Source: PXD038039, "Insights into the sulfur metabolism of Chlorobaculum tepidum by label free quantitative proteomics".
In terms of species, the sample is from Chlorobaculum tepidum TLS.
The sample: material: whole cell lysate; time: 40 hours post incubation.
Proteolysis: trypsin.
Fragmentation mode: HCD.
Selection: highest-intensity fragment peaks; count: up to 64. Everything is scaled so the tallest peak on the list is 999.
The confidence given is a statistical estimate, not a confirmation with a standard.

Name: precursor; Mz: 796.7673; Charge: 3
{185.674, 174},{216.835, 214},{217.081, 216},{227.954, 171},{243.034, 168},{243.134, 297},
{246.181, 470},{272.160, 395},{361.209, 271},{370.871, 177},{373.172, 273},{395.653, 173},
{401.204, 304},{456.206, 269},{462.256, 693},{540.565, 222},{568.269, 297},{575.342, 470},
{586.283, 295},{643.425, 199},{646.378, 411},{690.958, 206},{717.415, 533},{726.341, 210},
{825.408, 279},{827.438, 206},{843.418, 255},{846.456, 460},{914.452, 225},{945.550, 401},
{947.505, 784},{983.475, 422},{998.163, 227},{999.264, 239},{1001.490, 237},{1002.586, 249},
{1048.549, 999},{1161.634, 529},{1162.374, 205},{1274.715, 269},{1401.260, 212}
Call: SALENAASVASILLTTEAAITDVK
How sure: 0.99
Modifications: none
Monoisotopic mass: 2387.2795 Da
Explained intensity: 72%
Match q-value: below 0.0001
Protein: Chaperonin GroEL (groEL, Q8KF02)
Position in protein: 503-526
Protein's organism: Chlorobaculum tepidum
Measured neutral mass: 2387.280 Da
Order not shown by the fragments: S1-L3, N5-A6, A7-V9, V23-K24
Peaks accounted for: y2 = 246.181, y3 = 361.209, y4 = 462.256, y5 = 575.342, y6 = 646.378, y7 = 717.415, y8 = 846.456, y9 = 947.505, y10 = 1048.549, y11 = 1161.634, y12 = 1274.715, b3 = 272.160, b4 = 401.204, b6 = 586.283, b9 = 843.418, b10 = 914.452, b11 = 1001.490, b6-H2O = 568.269, b8-H2O = 726.341, b9-H2O = 825.408, b11-H2O = 983.475, int. TD = 217.081, int. LE = 243.134, int. TEAA = 373.172